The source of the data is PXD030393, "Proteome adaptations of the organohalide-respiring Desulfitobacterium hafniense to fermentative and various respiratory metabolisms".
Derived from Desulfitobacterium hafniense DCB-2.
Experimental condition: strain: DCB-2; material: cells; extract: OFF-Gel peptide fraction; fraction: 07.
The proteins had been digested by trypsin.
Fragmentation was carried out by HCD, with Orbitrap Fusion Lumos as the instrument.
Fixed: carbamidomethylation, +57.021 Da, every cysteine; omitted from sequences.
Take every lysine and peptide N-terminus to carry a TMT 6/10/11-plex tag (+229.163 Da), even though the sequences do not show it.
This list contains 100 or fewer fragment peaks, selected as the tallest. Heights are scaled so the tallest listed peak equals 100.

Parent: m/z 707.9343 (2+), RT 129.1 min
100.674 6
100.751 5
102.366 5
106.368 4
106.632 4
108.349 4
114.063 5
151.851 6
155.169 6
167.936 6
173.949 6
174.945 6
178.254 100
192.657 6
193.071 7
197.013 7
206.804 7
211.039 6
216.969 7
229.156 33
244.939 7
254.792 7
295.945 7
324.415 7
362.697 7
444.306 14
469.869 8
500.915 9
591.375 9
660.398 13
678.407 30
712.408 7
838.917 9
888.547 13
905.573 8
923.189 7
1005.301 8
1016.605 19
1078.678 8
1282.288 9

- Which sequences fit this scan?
  - TLFSPLQIGPL: 0.99

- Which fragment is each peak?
  229.156 [y2+], 444.306 [b2+], 591.375 [b3+], 678.407 [b4+], 888.547 [b6+], 1016.605 [b7+], 660.398 [b4-H2O+]